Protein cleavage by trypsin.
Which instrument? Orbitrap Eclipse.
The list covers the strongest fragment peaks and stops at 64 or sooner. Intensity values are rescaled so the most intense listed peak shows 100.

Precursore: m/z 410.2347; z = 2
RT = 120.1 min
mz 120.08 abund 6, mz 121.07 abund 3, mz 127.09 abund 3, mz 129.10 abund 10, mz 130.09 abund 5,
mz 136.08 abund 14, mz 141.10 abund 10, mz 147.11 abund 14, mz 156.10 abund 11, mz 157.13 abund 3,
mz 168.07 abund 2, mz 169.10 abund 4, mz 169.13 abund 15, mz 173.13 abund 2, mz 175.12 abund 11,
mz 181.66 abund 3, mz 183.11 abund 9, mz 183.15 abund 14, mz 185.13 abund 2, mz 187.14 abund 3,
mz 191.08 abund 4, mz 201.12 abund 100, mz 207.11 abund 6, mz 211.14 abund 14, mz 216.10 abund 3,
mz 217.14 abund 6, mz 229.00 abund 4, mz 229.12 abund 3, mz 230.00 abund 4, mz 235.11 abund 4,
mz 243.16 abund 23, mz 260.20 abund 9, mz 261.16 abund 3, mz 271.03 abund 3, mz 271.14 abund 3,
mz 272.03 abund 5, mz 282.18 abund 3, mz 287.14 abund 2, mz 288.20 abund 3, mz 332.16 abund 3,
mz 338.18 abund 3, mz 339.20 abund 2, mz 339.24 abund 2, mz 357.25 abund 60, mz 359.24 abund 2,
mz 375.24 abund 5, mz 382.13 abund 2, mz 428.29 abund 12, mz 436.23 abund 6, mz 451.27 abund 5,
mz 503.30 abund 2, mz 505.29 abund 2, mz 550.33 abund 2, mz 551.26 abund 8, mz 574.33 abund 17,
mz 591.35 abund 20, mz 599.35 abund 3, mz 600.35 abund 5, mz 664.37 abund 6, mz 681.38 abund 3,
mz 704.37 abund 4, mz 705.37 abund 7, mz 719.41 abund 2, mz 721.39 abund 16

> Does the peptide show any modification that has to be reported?
Modifications to report: none.

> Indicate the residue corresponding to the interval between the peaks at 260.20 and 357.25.
The gap comes to 97.05. The residue that fits is proline (P), residue mass 97.05.

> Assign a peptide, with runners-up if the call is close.
DIYAPLK
ID confidence: 0.98

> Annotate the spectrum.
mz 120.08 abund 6 [?], mz 121.07 abund 3 [?], mz 127.09 abund 3 [?], mz 129.10 abund 10 [y1-H2O], mz 130.09 abund 5 [y1-NH3],
mz 136.08 abund 14 [immonium Y], mz 141.10 abund 10 [int. AP-CO], mz 147.11 abund 14 [y1], mz 156.10 abund 11 [?], mz 157.13 abund 3 [?],
mz 168.07 abund 2 [?], mz 169.10 abund 4 [int. AP], mz 169.13 abund 15 [?], mz 173.13 abund 2 [?], mz 175.12 abund 11 [?],
mz 181.66 abund 3 [?], mz 183.11 abund 9 [?], mz 183.15 abund 14 [int. PL-CO], mz 185.13 abund 2 [?], mz 187.14 abund 3 [?],
mz 191.08 abund 4 [?], mz 201.12 abund 100 [a2], mz 207.11 abund 6 [int. YA-CO], mz 211.14 abund 14 [int. PL], mz 216.10 abund 3 [?],
mz 217.14 abund 6 [?], mz 229.00 abund 4 [?], mz 229.12 abund 3 [b2], mz 230.00 abund 4 [?], mz 235.11 abund 4 [int. YA],
mz 243.16 abund 23 [?], mz 260.20 abund 9 [y2], mz 261.16 abund 3 [?], mz 271.03 abund 3 [?], mz 271.14 abund 3 [?],
mz 272.03 abund 5 [?], mz 282.18 abund 3 [int. APL], mz 287.14 abund 2 [?], mz 288.20 abund 3 [?], mz 332.16 abund 3 [int. YAP],
mz 338.18 abund 3 [?], mz 339.20 abund 2 [?], mz 339.24 abund 2 [?], mz 357.25 abund 60 [y3], mz 359.24 abund 2 [?],
mz 375.24 abund 5 [?], mz 382.13 abund 2 [?], mz 428.29 abund 12 [y4], mz 436.23 abund 6 [?], mz 451.27 abund 5 [?],
mz 503.30 abund 2 [?], mz 505.29 abund 2 [?], mz 550.33 abund 2 [?], mz 551.26 abund 8 [?], mz 574.33 abund 17 [y5-NH3],
mz 591.35 abund 20 [y5], mz 599.35 abund 3 [?], mz 600.35 abund 5 [?], mz 664.37 abund 6 [?], mz 681.38 abund 3 [?],
mz 704.37 abund 4 [?], mz 705.37 abund 7 [?], mz 719.41 abund 2 [?], mz 721.39 abund 16 [?]

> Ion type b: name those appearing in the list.
b2.

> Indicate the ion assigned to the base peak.
The ion observed at m/z 201.12 is a2. It represents the first 2 residues (DI), charge 1+, minus CO.